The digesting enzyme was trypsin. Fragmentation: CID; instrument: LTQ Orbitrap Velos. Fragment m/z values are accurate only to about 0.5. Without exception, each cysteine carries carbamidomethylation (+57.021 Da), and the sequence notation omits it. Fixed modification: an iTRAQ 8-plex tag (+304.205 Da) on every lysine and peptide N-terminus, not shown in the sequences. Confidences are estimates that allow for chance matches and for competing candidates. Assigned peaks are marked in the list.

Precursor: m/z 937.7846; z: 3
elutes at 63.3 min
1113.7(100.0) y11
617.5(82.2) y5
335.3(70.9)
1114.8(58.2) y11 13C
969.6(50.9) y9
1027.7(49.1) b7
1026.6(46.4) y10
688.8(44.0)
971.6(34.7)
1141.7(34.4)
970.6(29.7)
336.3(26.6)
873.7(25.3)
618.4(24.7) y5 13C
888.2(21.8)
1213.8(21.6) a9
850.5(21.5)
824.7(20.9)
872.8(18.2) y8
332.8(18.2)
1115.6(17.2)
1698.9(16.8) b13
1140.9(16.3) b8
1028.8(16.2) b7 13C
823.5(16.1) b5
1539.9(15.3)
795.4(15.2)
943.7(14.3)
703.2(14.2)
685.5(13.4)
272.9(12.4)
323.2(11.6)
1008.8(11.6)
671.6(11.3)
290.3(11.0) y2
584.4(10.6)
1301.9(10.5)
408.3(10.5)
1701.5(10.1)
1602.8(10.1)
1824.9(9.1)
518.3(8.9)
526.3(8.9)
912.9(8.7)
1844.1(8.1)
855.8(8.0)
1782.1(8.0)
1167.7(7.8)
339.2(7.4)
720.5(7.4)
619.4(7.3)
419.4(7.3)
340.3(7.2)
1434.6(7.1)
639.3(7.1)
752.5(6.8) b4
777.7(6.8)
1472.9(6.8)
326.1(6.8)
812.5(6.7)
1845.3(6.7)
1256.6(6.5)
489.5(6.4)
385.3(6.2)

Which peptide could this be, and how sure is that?
#1 NVM(+15.99)SAFGLTDDQVSGPPSAPTEDR - 99%

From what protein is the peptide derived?
RCG52996, isoform CRA_a (Tfg, Q6AYR1, Rattus norvegicus), residues 181 to 204.